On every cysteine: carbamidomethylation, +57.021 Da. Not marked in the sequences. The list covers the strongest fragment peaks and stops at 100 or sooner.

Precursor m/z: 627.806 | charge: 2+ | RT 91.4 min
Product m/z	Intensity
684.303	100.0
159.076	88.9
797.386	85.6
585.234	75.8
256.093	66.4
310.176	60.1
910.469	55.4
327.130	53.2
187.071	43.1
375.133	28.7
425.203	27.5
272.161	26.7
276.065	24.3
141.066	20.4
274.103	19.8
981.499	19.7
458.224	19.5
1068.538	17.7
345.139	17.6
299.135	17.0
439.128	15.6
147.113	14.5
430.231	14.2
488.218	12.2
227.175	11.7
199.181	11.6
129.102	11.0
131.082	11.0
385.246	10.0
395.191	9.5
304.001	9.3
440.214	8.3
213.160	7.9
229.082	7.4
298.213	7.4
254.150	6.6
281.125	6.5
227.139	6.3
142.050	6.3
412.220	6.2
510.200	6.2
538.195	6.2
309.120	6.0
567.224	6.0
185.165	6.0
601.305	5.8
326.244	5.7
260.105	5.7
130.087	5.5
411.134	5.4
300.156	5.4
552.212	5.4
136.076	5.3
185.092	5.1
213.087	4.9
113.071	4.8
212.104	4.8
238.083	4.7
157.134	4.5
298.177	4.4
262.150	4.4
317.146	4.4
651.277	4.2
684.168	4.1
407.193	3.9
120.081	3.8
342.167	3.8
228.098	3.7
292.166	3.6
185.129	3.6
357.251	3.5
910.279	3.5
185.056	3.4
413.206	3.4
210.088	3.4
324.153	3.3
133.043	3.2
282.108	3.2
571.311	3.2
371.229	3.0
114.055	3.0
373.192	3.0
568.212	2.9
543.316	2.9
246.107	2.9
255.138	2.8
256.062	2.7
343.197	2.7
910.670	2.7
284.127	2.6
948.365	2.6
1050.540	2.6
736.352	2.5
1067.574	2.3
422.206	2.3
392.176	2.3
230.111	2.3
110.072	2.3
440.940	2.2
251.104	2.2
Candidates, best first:
#1 N[+0.9840]ASALIVCDYK: 0.99
Modifications: deamidation on N1
Order not fixed by the main ion series: N1-A2
Fragment matches: 129.10 -> y1-18, 130.09 -> y1-17, 133.04 -> imm C(cam), 136.08 -> imm Y, 147.11 -> y1, 157.13 -> AL-28 internal, 159.08 -> a2, 185.13 -> AL internal, 185.17 -> IV-28 internal, 187.07 -> b2, 199.18 -> LI-28 internal, 213.16 -> IV internal, 227.18 -> LI internal, 246.11 -> a3, 254.15 -> SAL-18 internal, 256.09 -> b3-18, 260.11 -> VC internal, 272.16 -> SAL internal, 274.10 -> b3, 276.07 -> CD internal, 292.17 -> y2-18, 298.21 -> ALI internal, 310.18 -> y2, 317.15 -> a4, 326.24 -> LIV internal, 327.13 -> b4-18, 343.20 -> ASAL internal, 345.14 -> b4, 373.19 -> IVC internal, 375.13 -> VCD internal, 385.25 -> SALI internal, 407.19 -> y3-18, 425.20 -> y3, 430.23 -> a5, 439.13 -> CDY internal, 440.21 -> b5-18, 458.22 -> b5, 488.22 -> IVCD internal, 538.20 -> VCDY internal, 543.32 -> a6, 567.22 -> y4-18, 568.21 -> y4-17, 571.31 -> b6, 585.23 -> y4, 684.30 -> y5, 797.39 -> y6, 910.47 -> y7, 981.50 -> y8, 1068.54 -> y9

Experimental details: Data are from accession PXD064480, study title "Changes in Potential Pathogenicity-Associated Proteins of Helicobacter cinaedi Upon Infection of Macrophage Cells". The sample under study is from Helicobacter cinaedi CCUG 18818 = ATCC BAA-847. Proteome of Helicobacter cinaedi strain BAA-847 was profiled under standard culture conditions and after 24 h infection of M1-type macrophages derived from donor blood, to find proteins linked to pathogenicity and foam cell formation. Sample conditions: strain: ATCC BAA-847. Digest: trypsin. The peptides were measured on Q Exactive HF.